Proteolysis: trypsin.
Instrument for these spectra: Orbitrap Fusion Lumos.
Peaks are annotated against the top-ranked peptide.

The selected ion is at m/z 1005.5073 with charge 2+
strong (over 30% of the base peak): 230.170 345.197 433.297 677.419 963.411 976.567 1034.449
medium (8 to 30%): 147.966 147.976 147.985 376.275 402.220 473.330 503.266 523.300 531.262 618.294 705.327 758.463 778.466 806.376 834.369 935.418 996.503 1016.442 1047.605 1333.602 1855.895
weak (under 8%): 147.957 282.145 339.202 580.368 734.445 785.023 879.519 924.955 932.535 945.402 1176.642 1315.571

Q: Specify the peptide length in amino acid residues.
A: The peptide has 15 residues.

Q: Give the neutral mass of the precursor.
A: Subtract 1.00728 from the m/z and multiply the result by 2: 2009.000 Da.

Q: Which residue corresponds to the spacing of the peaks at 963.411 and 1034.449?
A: The spacing comes out at 71.038. That corresponds to alanine (A), residue mass 71.037.

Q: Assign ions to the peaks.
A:
230.170 → intact tag
345.197 → b1
376.275 → y1
402.220 → b2
433.297 → y2
503.266 → a3
531.262 → b3
580.368 → y3
618.294 → b4
677.419 → y4
705.327 → b5
778.466 → y5
806.376 → a6
834.369 → b6
879.519 → y6
935.418 → a7
945.402 → b7-H2O
963.411 → b7
976.567 → y7
996.503 → prec-H2O++
1016.442 → b8-H2O
1034.449 → b8
1047.605 → y8
1176.642 → y9
1333.602 → b11

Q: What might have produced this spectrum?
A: (tmt)-DGESSEEAPTTPFGK(tmt)
Est. probability: 99%
Not ruled out: none found

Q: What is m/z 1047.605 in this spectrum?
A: The peak at m/z 1047.605 belongs to y8, i.e. the last 8 residues (APTTPFGK), charge 1+.

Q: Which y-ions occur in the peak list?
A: y1, y2, y3, y4, y5, y6, y7, y8 and y9.

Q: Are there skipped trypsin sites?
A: Missed sites: 0.

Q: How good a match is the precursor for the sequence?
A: The calculated m/z comes out at 1005.5070, for an error of +0.3 ppm.